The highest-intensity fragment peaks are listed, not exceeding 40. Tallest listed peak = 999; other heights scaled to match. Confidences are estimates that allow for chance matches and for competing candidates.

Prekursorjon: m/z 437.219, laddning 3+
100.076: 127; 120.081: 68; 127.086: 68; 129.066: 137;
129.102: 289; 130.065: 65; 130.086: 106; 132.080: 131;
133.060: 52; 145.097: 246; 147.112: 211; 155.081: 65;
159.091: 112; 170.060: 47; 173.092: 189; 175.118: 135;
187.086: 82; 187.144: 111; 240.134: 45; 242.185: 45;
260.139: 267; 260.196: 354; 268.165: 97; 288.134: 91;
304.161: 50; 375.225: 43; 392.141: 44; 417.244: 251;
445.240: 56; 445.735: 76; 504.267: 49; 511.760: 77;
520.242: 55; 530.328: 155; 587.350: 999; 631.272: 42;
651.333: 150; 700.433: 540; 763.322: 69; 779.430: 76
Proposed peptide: TWDQKFEDLK
ID confidence: 99%
Modified residues: none
Molecular formula: C60H88N14O19
Theoretical neutral mass: 1308.6350 Da
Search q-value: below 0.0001
Source protein: ESAT-6-like protein (RAM_03690, A0A9R0NRC7)
Species: Amycolatopsis mediterranei
Peak assignments:
ion	m/z
y1	147.112
y2	260.196
y3	375.225
y4	504.267
y5	651.333
y6	779.430
y8^2	511.760
b2	288.134
y1-H2O	129.102
y1-NH3	130.086
y2-H2O	242.185
y7-H2O^2	445.240
y7-NH3^2	445.735
a2	260.139
int. KFED	520.242
immonium F	120.081
immonium W	159.091
Probably co-isolated: ATLGILER (2+), giving b2 173.092, y1 175.118, y2 304.161, y3 417.244, y4 530.328, y5 587.350, y6 700.433

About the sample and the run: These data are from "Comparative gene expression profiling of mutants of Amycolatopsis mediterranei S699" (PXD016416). This sample is of Amycolatopsis mediterranei S699 origin. Recorded for this sample: material: cells. Proteolysis: trypsin. The experiment used Q Exactive as its mass spectrometer.